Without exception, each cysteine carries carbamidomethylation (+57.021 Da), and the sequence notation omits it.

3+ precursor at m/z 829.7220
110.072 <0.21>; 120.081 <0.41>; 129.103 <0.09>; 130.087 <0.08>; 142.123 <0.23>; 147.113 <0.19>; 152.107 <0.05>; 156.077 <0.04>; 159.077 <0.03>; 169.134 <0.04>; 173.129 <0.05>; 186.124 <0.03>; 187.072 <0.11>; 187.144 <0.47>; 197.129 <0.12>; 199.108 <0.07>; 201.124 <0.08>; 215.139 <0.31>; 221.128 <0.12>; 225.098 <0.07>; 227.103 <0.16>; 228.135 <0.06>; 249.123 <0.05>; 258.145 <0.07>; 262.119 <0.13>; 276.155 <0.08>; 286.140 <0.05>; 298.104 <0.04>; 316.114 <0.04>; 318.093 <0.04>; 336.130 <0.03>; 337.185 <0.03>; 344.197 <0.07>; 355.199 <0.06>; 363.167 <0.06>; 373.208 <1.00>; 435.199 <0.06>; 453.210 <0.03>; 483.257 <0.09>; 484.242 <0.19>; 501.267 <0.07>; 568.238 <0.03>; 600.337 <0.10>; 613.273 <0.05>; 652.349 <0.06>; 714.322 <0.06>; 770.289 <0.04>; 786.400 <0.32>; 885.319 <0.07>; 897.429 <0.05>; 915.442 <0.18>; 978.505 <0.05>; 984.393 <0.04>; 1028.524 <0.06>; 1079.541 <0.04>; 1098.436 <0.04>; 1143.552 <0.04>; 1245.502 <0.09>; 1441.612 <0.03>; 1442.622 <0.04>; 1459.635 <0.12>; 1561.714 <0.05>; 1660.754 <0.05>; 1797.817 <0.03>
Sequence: ITFNVN[+0.9840]HTVDSDDLEGEVQPEK
Match confidence: toss-up, 55%
Other possibilities: ITFN[+0.9840]VNHTVDSDDLEGEVQPEK - toss-up, 45%
Observed mass: 2486.144 Da
Peak identities (first sequence):
110.072	imm. H
120.081	imm. F
129.103	y1-18
130.087	y1-17
147.113	y1
159.077	EG-28 internal
173.129	TV-28 internal
187.072	EG internal
187.144	a2
197.129	b2-18
199.108	PE-28 internal
201.124	TV internal
215.139	b2
221.128	TF-28 internal
227.103	PE internal
228.135	VQ internal
249.123	TF internal
258.145	y2-18
262.119	FN internal
276.155	y2
286.140	GEV internal
298.104	EGE-18 internal
316.114	EGE internal
318.093	DSD internal
344.197	b3-18
355.199	y3-18
363.167	TFN internal
373.208	y3
453.210	VN[+0.9840]HT internal
483.257	y4-18
484.242	y4-17
501.267	y4
600.337	y5
786.400	y7
897.429	y8-18
915.442	y8
1028.524	y9
1143.552	y10
1441.612	b13-18
1442.622	b13-18 M+1
1459.635	b13
1660.754	y15
1797.817	y16

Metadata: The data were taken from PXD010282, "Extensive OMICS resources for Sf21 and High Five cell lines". Species in the dataset: Spodoptera frugiperda and Trichoplusia ni. Sample conditions: strain: Sf21; material: cells; extract: tryptic peptides, high pH reversed-phase prefractionated; method: MaxQuant Andromeda peak list, HCD FTMS. Protease: trypsin. The software merged each recognised isotope cluster into one peak at charge 1.